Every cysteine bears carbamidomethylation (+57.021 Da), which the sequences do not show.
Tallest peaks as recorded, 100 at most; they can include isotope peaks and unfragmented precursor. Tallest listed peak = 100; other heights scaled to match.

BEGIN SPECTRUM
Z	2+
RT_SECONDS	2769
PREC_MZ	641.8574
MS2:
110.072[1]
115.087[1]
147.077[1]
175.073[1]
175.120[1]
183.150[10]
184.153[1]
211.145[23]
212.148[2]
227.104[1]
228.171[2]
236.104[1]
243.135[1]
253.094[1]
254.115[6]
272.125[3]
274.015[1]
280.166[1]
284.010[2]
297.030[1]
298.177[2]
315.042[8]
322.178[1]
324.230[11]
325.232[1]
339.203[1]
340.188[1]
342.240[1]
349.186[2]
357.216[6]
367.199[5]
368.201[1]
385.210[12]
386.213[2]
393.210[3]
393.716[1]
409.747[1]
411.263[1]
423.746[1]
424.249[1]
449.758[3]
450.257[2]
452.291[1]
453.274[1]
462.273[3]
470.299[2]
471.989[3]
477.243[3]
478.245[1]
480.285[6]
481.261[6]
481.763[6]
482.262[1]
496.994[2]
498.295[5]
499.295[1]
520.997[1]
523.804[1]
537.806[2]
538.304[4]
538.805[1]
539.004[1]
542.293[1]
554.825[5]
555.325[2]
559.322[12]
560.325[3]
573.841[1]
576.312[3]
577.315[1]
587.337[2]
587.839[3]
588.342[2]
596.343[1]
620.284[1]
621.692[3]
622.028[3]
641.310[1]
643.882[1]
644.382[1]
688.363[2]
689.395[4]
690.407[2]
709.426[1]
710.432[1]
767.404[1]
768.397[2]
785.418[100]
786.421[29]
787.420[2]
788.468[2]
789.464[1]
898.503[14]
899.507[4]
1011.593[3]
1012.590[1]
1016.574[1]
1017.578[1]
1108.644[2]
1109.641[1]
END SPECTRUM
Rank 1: SSPLLPEPLSSR
Match probability: 99%
Monoisotopic mass: 1281.6929 Da; Mass error: +5.7 ppm; Matched intensity: 78%; Protein: Urea transporter 2 (SLC14A2, Q15849); Protein positions: 6-17; Measured neutral mass: 1281.700 Da; Stretches of unproven order: none
Explained peaks: a2 = 147.08, b2 = 175.07, y1 = 175.12, internal-PL-CO = 183.15, internal-PL-CO isotope = 184.15, internal-PL = 211.15, internal-PL isotope = 212.15, internal-PE = 227.10, b3-H2O = 254.12, b3 = 272.13, internal-SPL-H2O = 280.17, internal-SPL = 298.18, internal-LPE-H2O = 322.18, internal-PLL = 324.23, internal-PLL isotope = 325.23, internal-LPE = 340.19, y3 = 349.19, a4 = 357.22, b4-H2O = 367.20, b4-H2O isotope = 368.20, b4 = 385.21, b4 isotope = 386.21, y7²⁺ = 393.21, y7²⁺ isotope = 393.72, internal-SPLL = 411.26, y8²⁺ = 449.76, y8²⁺ isotope = 450.26, internal-LLPE = 453.27, y4 = 462.27, a5 = 470.30, b5-H2O = 480.29, b5 = 498.30, b5 isotope = 499.30, y5-NH3 = 542.29, y10²⁺ = 554.83, y10²⁺ isotope = 555.33, y5 = 559.32, y5 isotope = 560.33, y6 = 688.36, y7-H2O = 767.40, y7-NH3 = 768.40, y7 = 785.42, y7 isotope = 786.42, y7 2nd isotope = 787.42, y8 = 898.50, y8 isotope = 899.51, y9 = 1011.59, y9 isotope = 1012.59, y10 = 1108.64, y10 isotope = 1109.64

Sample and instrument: The biological material was derived from Homo sapiens. Fragmentation | HCD.